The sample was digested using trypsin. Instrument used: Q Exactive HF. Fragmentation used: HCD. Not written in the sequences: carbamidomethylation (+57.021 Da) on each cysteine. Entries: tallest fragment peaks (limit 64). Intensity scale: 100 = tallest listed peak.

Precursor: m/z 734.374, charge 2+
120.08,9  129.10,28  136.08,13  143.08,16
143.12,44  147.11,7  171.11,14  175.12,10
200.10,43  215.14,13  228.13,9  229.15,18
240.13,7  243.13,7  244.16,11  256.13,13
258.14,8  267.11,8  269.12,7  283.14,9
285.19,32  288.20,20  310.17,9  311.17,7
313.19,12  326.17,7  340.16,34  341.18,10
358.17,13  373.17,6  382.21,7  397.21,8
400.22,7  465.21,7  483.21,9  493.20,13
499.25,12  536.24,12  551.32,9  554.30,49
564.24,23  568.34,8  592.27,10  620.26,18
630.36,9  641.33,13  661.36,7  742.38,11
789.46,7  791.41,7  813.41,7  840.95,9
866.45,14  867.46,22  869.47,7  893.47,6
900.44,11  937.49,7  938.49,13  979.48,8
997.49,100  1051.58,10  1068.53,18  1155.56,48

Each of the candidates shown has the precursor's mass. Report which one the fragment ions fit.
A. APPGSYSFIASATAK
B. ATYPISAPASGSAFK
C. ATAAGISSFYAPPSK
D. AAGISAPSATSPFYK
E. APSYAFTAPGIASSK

AAGISAPSATSPFYK, choice D. Matched b and y ions per candidate: 1 for A, 1 for B, 1 for C, 15 for D and 2 for E.

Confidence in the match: near certain, 99%
Fragment annotation: F immonium 120.08; y1-18 129.10; Y immonium 136.08; b2 143.08; GI-28 internal 143.12; y1 147.11; GI internal 171.11; b3 200.10; GIS-18 internal 240.13; SAP internal 256.13; GIS internal 258.14; a4 285.19; y2 310.17; b4 313.19; b5-18 382.21; b5 400.22; y9^2+ 499.25; y4 554.30; y5 641.33; y6 742.38; y7 813.41; y8 900.44; y9-18 979.48; y9 997.49; y10 1068.53; y11 1155.56